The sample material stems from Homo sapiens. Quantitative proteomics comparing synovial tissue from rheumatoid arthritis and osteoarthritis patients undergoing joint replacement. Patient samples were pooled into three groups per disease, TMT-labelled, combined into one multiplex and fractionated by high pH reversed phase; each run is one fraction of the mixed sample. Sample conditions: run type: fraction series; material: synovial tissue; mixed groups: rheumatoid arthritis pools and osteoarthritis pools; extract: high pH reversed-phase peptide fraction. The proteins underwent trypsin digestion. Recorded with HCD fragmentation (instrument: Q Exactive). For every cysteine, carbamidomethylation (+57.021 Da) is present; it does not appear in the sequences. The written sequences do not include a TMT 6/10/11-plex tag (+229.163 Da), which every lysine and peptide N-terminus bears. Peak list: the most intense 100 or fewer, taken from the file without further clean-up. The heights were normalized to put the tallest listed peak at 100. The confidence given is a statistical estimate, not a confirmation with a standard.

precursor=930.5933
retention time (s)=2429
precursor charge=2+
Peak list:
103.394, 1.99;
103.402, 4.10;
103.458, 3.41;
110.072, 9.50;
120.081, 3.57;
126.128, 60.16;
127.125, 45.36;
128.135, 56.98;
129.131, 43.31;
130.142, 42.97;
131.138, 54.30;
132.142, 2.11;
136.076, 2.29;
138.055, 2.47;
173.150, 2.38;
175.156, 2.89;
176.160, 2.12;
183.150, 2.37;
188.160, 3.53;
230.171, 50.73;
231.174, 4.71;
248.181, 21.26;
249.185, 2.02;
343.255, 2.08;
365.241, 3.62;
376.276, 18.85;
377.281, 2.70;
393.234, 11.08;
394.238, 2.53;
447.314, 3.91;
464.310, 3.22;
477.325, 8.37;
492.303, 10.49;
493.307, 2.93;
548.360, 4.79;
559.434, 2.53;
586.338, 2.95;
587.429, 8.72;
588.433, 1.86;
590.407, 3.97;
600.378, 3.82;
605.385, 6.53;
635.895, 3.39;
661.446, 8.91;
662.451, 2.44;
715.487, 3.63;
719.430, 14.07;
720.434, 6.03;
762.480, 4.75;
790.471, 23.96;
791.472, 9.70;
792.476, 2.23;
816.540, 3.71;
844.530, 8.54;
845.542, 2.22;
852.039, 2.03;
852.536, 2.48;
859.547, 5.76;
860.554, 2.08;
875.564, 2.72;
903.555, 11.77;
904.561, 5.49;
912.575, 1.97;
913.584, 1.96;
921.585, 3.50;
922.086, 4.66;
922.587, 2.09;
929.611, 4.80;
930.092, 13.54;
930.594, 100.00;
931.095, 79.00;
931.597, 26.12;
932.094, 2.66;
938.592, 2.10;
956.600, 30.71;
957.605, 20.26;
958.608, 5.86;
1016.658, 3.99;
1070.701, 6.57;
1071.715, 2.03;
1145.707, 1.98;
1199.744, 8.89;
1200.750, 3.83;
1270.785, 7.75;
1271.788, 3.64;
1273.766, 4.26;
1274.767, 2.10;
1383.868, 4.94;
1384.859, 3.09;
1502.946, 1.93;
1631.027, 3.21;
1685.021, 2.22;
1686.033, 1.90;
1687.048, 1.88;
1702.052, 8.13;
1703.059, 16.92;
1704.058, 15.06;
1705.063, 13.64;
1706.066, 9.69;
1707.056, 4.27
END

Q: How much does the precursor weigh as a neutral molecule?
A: Taking the proton mass 1.00728 off the m/z and then multiplying by 2 gives 1859.172 Da.

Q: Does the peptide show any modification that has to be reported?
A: No modifications to list.

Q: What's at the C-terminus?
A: Lysine, written K.

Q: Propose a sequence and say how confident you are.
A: KQELLEALTK
Conf.: 99%

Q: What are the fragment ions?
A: tag reporter 126.128, tag reporter 127.125, tag reporter 128.135, tag reporter 129.131, tag reporter 130.142, tag reporter 131.138, tag reporter 13C 132.142, tag ion 230.171, tag ion 13C 231.174, y1 376.276, y1 13C 377.281, y2 477.325, a1 559.434, b1 587.429, b1 13C 588.433, y3 590.407, b6++ 600.378, b7++ 635.895, y4 661.446, y4 13C 662.451, b2 715.487, a3 816.540, b3 844.530, precursor-H2O++ 921.585, precursor-NH3++ 922.086, precursor-NH3++ 13C 922.587, precursor++ 930.594, precursor++ 13C 931.095, precursor++ 13C2 931.597, precursor++ 13C3 932.094, y7 1016.658, b5 1070.701, y8 1145.707, b6 1199.744, b6 13C 1200.750, b7 1270.785, b7 13C 1271.788, y9 1273.766, y9 13C 1274.767, b8 1383.868

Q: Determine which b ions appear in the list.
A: b1, b2, b3, b5, b6, b7 and b8.

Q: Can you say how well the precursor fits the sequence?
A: We calculate m/z 930.5923, so the error is +1.1 ppm.